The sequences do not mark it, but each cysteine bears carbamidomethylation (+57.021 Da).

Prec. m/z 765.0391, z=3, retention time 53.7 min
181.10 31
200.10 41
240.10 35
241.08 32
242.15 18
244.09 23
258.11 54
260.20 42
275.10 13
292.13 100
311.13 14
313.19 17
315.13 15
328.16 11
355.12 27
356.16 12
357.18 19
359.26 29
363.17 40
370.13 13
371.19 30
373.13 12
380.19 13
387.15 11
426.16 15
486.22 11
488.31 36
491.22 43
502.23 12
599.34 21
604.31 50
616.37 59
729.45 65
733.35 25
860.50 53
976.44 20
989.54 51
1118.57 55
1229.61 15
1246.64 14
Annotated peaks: 260.20: y2 | 359.26: y3 | 488.31: y4 | 616.37: y5 | 729.45: y6 | 860.50: y7 | 989.54: y8 | 1118.57: y9 | 1246.64: y10 | 292.13: b2 | 363.17: b3 | 491.22: b4 | 604.31: b5 | 733.35: b6 | 976.44: b8 | 599.34: y5-NH3 | 1229.61: y10-NH3 | 275.10: b2-NH3 | 200.10: int QA | 240.10: int EQ-H2O | 242.15: int QI | 244.09: int QD | 258.11: int EQ | 313.19: int AQI | 315.13: int QDA | 328.16: int QAQ | 355.12: int EQD-H2O | 357.18: int QEV | 371.19: int QIE | 373.13: int EQD | 387.15: int QEE | 486.22: int IEQD | 502.23: int EMIQ
Interpretation: YQAQIEQDAQEEMIQEVLK (confidence 0.99)
Share of listed intensity explained: 89%
Bond coverage: 15 of 18
Protein match: Trigger factor (tig, P56420)
Residues: 58-76
Taxon: Helicobacter pylori
Order taken from the database: Y1-Q2, Q7-D8, L18-K19

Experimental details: The protein sample was treated with trypsin for digestion.